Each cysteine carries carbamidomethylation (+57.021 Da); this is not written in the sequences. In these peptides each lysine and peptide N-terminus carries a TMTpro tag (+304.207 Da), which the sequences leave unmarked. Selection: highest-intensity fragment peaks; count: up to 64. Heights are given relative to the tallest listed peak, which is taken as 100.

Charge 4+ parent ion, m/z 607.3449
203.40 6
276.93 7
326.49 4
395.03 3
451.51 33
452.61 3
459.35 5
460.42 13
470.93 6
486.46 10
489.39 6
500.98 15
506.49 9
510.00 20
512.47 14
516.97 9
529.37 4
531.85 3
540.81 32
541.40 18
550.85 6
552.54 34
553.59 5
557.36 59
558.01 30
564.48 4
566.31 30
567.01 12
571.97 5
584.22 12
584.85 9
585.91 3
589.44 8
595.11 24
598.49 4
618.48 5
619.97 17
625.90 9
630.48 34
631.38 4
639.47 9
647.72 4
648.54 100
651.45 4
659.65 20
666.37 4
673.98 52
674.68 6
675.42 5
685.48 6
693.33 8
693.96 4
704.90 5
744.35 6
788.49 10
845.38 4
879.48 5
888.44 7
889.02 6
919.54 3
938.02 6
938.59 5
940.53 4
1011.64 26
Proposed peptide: LASVLETLGASGGEGEVTK (0.99)
Modified residues: only the fixed ones
Monoisotopic mass: 2425.3561 Da
Backbone bonds with an ion: 12 of 18
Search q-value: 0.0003
From protein: Probable cytosol aminopeptidase (pepA, A0A291Q6F0)
Residues: 50-68
Organism: Streptomyces formicae
Order not shown by the fragments: L1-A2, S3-V4, E6-T7, G13-E16
Peak assignments:
451.51: y1+
452.61: y1+ isotope
489.39: b2+
510.00: b7++
512.47: y7++
540.81: y8++
552.54: y2+
553.59: y2+ isotope
584.22: y9++
595.11: b9++
619.97: y10++
630.48: b10++
639.47: y11-H2O++
648.54: y11++
651.45: y3+
673.98: b11++
675.42: b4+
788.49: b5+

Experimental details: This one is from Streptomyces formicae. The sample: material: whole-cell biomass; medium: SFM agar; time: 5 days growth. The sample was digested using trypsin. MS/MS on Orbitrap Eclipse, fragmentation by CID. Low-resolution MS/MS; allow 0.5 m/z on fragment masses.